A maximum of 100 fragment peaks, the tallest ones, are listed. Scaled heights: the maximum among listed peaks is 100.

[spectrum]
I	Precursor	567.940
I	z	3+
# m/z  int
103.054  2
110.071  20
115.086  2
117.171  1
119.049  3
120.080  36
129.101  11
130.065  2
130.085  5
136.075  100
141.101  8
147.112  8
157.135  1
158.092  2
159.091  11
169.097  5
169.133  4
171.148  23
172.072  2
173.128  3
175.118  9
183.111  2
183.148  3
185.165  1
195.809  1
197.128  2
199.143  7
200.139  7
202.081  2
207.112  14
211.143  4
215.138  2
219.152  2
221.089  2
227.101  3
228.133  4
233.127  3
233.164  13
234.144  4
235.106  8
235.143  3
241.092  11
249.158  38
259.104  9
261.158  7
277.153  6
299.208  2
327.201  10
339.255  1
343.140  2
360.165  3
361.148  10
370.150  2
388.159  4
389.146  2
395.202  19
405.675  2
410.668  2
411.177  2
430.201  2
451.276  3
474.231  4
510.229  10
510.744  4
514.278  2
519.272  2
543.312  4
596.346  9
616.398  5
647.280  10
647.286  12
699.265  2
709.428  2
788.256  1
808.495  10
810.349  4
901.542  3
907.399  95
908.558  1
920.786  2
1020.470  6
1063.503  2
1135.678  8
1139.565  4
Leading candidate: LYGNSFLPYHDYGR - 99%
Modifications: none | Molecular formula: C80H108N20O22 | Explained intensity: 64% | Bonds covered: 8 of 13
Fragment matches: immonium Y = 136.08, y7 = 907.40, a2 = 249.16, immonium F = 120.08, immonium H = 110.07, y3 = 395.20, int(SF-CO) = 207.11, int(FL-CO) = 233.16, y5 = 647.29, int(GNS-H2O) = 241.09, y4 = 510.23, y1 = 175.12, int(GNS) = 259.10, int(SF) = 235.11, int(FL) = 261.16, b2 = 277.15, y8 = 1020.47, int(LP) = 211.14, y6 = 810.35, y8^2+ = 510.74, int(LP-CO) = 183.15, int(GN) = 172.07, int(YG) = 221.09, b4-H2O = 430.20, y1-NH3 = 158.09, int(NS) = 202.08, y6^2+ = 405.68

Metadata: Enzymatic digestion was performed using trypsin. Measured on Q Exactive. Multiply charged fragments may be listed at their singly charged m/z, since the data were charge-deconvoluted.